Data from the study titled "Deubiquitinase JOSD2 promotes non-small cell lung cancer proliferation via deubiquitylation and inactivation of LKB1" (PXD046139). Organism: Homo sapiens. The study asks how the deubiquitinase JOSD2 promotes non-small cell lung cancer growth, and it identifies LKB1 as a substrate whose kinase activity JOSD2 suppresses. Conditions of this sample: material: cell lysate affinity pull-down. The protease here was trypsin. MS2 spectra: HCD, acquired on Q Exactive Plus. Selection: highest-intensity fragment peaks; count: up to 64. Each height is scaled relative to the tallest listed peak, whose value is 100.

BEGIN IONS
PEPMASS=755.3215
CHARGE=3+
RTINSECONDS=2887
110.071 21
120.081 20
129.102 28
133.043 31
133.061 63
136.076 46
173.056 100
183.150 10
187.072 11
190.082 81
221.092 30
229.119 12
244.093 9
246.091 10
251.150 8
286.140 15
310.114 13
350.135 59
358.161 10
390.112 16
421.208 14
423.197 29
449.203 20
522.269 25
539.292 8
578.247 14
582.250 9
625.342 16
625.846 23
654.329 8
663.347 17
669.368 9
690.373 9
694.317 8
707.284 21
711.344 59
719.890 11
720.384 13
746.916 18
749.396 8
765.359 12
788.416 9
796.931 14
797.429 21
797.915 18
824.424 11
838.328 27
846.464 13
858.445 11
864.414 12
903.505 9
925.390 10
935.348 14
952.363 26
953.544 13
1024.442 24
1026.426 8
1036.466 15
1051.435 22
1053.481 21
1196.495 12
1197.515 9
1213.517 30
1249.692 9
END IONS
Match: YGEVEEMNVC[+57.0215]DNLGDHLVGN [99%]
Modified residues: carbamidomethylation on C10
Chemical formula: C93H142N26O36S2
Calculated monoisotopic mass: 2262.9521 Da
Precursor error: -4.2 ppm
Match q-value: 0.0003
From protein: Splicing factor U2AF 35 kDa subunit (U2AF1, Q01081)
Residues: 93-112
Protein's organism: Homo sapiens
Termini: one end was not made by the enzyme
Residues whose order the peaks leave open: Y1-G2, D11-N12, H16-V18
Explained peaks:
y2-NH3: 173.056
y2: 190.082
y1: 133.061
b3: 350.135
y7: 711.344
immonium Y: 136.076
immonium C(cam): 133.043
y11: 1213.517
b2: 221.092
int. LGDH: 423.197
b7: 838.328
b8: 952.363
y5-NH3: 522.269
b9: 1051.435
immonium H: 110.071
y10: 1053.481
b6: 707.284
b4: 449.203
y10-NH3: 1036.466
int. GEV: 286.140
b8-NH3: 935.348
a4: 421.208
b5: 578.247
int. GDH: 310.114
y11-NH3: 1196.495
int. EV: 229.119
y8: 824.424
int. GE: 187.072
int. MN: 246.091
int. EVE: 358.161
y6: 654.329
y7-NH3: 694.317
int. HL: 251.150
y5: 539.292